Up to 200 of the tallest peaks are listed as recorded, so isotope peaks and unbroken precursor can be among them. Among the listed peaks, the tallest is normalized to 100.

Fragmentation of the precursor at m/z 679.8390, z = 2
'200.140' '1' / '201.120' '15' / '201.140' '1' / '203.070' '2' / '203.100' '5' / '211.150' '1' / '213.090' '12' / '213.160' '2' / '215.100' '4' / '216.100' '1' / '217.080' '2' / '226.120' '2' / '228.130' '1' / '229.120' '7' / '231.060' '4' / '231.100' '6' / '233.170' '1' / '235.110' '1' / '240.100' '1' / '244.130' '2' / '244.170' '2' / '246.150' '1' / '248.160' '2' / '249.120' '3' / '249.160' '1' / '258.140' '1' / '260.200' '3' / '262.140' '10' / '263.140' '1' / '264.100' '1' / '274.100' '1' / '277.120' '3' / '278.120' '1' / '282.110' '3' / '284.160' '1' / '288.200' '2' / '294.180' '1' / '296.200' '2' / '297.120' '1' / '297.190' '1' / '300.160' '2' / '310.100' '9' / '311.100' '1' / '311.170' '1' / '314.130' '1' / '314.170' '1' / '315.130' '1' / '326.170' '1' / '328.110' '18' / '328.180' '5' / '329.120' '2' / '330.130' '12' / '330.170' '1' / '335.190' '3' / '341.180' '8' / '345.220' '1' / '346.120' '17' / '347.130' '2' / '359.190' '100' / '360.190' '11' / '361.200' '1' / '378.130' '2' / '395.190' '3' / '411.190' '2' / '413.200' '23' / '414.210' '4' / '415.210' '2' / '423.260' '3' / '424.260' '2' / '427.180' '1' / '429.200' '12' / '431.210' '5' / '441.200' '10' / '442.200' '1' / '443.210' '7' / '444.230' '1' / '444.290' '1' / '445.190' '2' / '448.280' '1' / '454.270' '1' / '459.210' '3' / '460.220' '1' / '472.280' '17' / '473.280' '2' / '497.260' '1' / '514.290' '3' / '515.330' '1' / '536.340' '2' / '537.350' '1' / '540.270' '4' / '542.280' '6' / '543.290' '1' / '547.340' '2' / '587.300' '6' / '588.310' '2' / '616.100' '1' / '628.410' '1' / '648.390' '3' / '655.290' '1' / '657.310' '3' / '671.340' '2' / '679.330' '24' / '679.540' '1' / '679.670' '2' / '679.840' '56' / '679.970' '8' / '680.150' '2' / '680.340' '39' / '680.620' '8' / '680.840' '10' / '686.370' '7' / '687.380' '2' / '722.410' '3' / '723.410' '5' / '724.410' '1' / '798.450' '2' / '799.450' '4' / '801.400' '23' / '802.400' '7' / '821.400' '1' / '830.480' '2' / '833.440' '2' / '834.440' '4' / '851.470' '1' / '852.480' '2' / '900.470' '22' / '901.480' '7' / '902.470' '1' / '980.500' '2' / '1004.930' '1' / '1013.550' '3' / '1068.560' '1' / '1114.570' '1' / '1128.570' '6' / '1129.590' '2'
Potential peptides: {"ETDIVDVDIPDK": 0.99}
Modifications: none
Molecular formula: C58H95N13O24
Theoretical neutral mass: 1357.6613 Da
Explained intensity: 64%
Backbone bonds with an ion: 9 of 11
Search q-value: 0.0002
Protein match: ATP-binding cassette sub-family C member 6 (Abcc6, O88269)
Residues: 1050-1061
Precursor neutral mass: 1357.663 Da
Fragment assignments: 203.100 is a2; 213.090 is b2-18; 213.160 is int. IV; 217.080 is int. TD; 229.120 is int. DI; 231.100 is b2; 244.130 is y2-18; 262.140 is y2; 314.170 is int. VDV; 326.170 is int. DIP; 328.110 is b3-18; 330.130 is int. DVD; 341.180 is y3-18; 346.120 is b3; 359.190 is y3; 360.190 is y3 isotope; 429.200 is int. VDVD; 431.210 is a4; 441.200 is b4-18; 442.200 is b4-18 isotope; 443.210 is int. DIVD; 454.270 is y4-18; 459.210 is b4; 472.280 is y4; 473.280 is y4 isotope; 540.270 is b5-18; 587.300 is y5; 655.290 is b6-18; 679.840 is prec^2+; 680.340 is prec^2+ isotope; 680.840 is prec^2+ 2nd isotope; 686.370 is y6; 801.400 is y7; 802.400 is y7 isotope; 900.470 is y8; 901.480 is y8 isotope; 1013.550 is y9; 1128.570 is y10

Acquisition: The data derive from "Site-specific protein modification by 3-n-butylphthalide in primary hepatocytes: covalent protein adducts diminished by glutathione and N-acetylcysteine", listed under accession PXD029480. This sample is of Rattus norvegicus origin. Proteins were proteolysed with trypsin. The peptides were measured on Q Exactive HF-X.